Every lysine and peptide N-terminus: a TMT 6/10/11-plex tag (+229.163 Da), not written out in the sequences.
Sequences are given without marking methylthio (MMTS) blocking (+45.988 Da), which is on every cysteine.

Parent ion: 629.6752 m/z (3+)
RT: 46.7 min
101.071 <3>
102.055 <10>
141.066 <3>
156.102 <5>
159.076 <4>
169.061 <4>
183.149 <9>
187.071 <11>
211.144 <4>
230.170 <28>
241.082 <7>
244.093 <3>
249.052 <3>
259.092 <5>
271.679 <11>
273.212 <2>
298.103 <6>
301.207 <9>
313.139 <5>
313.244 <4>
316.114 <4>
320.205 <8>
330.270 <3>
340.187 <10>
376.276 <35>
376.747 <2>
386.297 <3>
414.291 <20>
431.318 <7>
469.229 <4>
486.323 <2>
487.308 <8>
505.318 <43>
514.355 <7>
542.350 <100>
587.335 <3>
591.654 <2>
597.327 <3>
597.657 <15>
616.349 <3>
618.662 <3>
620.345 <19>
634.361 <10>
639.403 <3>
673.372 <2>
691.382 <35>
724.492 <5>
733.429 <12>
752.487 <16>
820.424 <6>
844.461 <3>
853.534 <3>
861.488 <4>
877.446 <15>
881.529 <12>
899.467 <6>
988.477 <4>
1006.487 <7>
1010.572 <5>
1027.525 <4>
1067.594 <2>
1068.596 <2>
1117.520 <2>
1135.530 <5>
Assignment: ALQPLEEGEGEEK [very high, 99%]
Calculated mass: 1886.0039 Da
Intensity explained: 79%
Cleavages seen: 12 of 12
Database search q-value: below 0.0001
Organism: Mus musculus
Precursor neutral mass: 1886.004 Da
Order not fixed by the main ion series: none
What each peak is:
101.071 <3> [imm(Q)]
102.055 <10> [imm(E)]
141.066 <3> [?]
156.102 <5> [?]
159.076 <4> [int. EG-CO]
169.061 <4> [int. EG-H2O]
183.149 <9> [int. PL-CO]
187.071 <11> [int. EG]
211.144 <4> [int. PL]
230.170 <28> [cleaved tag]
241.082 <7> [int. EE-H2O]
244.093 <3> [int. GEG]
249.052 <3> [?]
259.092 <5> [int. EE]
271.679 <11> [?]
273.212 <2> [a1+]
298.103 <6> [int. EEG-H2O]
301.207 <9> [b1+]
313.139 <5> [?]
313.244 <4> [?]
316.114 <4> [int. EEG]
320.205 <8> [?]
330.270 <3> [?]
340.187 <10> [int. PLE]
376.276 <35> [y1+]
376.747 <2> [?]
386.297 <3> [a2+]
414.291 <20> [b2+]
431.318 <7> [?]
469.229 <4> [int. PLEE]
486.323 <2> [?]
487.308 <8> [y2-H2O+]
505.318 <43> [y2+]
514.355 <7> [a3+]
542.350 <100> [b3+]
587.335 <3> [?]
591.654 <2> [?]
597.327 <3> [?]
597.657 <15> [?]
616.349 <3> [y3-H2O+]
618.662 <3> [?]
620.345 <19> [?]
634.361 <10> [y3+]
639.403 <3> [b4+]
673.372 <2> [y4-H2O+]
691.382 <35> [y4+]
724.492 <5> [a5+]
733.429 <12> [?]
752.487 <16> [b5+]
820.424 <6> [y5+]
844.461 <3> [?]
853.534 <3> [a6+]
861.488 <4> [?]
877.446 <15> [y6+]
881.529 <12> [b6+]
899.467 <6> [?]
988.477 <4> [y7-H2O+]
1006.487 <7> [y7+]
1010.572 <5> [b7+]
1027.525 <4> [?]
1067.594 <2> [b8+]
1068.596 <2> [b8+ isotope]
1117.520 <2> [y8-H2O+]
1135.530 <5> [y8+]

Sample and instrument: Sample source (organism): Mus musculus. Sample conditions: strain: C57BL/6J; material: quadriceps muscle; extract: TiO2 phosphopeptide enrichment (acetyl-lysine flow-through); sex: male; mixed groups: young, aged, aged + Corylin, pooled reference. Digestion: trypsin. The spectra were recorded on Orbitrap Fusion Lumos.